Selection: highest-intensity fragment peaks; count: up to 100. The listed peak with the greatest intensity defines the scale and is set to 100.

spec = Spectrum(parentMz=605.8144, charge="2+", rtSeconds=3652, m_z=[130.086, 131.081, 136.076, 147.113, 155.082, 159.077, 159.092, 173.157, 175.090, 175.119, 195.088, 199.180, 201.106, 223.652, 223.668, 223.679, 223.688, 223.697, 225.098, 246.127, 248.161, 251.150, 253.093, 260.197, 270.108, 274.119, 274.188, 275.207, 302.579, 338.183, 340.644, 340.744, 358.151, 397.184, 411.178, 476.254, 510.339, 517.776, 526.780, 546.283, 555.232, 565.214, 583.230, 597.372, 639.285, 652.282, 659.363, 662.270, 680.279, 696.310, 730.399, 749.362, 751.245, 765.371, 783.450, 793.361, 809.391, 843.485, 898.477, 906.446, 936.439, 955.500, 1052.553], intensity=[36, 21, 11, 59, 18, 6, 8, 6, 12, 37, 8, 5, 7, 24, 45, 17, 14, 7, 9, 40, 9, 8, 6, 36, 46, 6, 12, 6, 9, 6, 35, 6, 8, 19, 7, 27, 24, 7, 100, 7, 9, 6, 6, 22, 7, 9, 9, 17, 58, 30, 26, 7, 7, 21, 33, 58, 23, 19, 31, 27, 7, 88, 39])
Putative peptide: GTPGDWSHIIK
Est. probability: 99%
Calculated monoisotopic mass: 1209.6142 Da | Protein match: Aspartate aminotransferase (KK1_011411, A0A151TDQ6) | Location: 353-363 | Protein's organism: Cajanus cajan | Precursor neutral mass: 1209.614 Da | Residues the ladder does not order: G1-T2, H8-I9
Interpreted peaks:
147.113  y1+
260.197  y2+
510.339  y4+
597.372  y5+
783.450  y6+
898.477  y7+
955.500  y8+
1052.553  y9+
526.780  y9++
159.077  b2+
130.086  y1-NH3+
517.776  y9-H2O++
131.081  a2+
270.108  internal-PGD
338.183  internal-SHI
411.178  internal-WSH
680.279  internal-PGDWSH
159.092  immonium W

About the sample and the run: The sample was sourced from Cajanus cajan. Conditions of this sample: material: leaf. Cleaved with trypsin. Run on Q Exactive HF.